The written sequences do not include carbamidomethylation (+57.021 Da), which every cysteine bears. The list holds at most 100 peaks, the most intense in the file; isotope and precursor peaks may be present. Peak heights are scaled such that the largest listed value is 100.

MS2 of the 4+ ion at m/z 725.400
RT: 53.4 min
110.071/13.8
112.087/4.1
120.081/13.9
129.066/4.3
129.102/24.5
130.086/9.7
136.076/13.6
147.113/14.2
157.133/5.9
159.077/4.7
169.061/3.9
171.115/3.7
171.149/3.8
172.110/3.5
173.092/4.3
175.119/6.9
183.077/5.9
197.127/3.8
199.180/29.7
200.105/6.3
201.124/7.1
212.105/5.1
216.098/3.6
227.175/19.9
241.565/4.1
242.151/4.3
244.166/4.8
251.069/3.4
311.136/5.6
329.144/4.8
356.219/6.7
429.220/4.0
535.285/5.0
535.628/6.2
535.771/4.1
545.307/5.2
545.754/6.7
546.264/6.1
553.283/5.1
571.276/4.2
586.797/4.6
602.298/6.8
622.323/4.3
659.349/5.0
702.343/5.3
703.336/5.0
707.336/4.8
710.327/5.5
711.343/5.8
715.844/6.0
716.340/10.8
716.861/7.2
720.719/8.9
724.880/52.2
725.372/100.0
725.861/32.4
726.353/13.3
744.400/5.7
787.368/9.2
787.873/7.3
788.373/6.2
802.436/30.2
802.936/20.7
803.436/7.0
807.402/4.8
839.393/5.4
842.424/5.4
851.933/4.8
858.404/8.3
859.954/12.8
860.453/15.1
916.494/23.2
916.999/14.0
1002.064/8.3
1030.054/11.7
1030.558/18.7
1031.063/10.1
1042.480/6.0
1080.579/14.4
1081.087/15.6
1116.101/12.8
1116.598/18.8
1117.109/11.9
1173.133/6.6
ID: LLEAQIATGGIIDPVHSHRVPVDVAYK 90%
PTMs: none | Monoisotopic mass: 2897.5763 Da | Precursor neutral mass: 2897.571 Da | Residues the ladder does not order: A4-I6, G9-I11, P14-Y26
Annotated peaks:
110.071: Imm-H
112.087: Imm-R-NH3
129.102: y1-H2O
130.086: y1-NH3
136.076: Imm-Y
147.113: y1
159.077: internal TG
173.092: internal AT
197.127: internal PV
199.180: a2
216.098: internal TGG
227.175: b2
242.151: internal QI
311.136: internal EAQ-H2O
329.144: internal EAQ
356.219: b3
535.285: y14 3+
720.719: y20 3+
744.400: y21 3+
802.436: y14 2+
802.936: y14 2+ 13C
803.436: y14 2+ 13C2
859.954: y15 2+
860.453: y15 2+ 13C
916.494: y16 2+
916.999: y16 2+ 13C
1030.054: y19 2+
1030.558: y19 2+ 13C
1031.063: y19 2+ 13C2
1080.579: y20 2+
1081.087: y20 2+ 13C
1116.101: y21 2+
1116.598: y21 2+ 13C
1117.109: y21 2+ 13C2

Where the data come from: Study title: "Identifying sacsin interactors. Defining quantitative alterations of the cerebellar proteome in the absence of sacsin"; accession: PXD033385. Organisms in this study: Homo sapiens and Mus musculus. Recorded for this sample: strain: C57BL/6; material: cerebellum; genotype: wild type; extract: whole tissue lysate (8 M urea); method: Orbitrap Exploris 480. Proteolytic enzyme: trypsin. These are HCD spectra.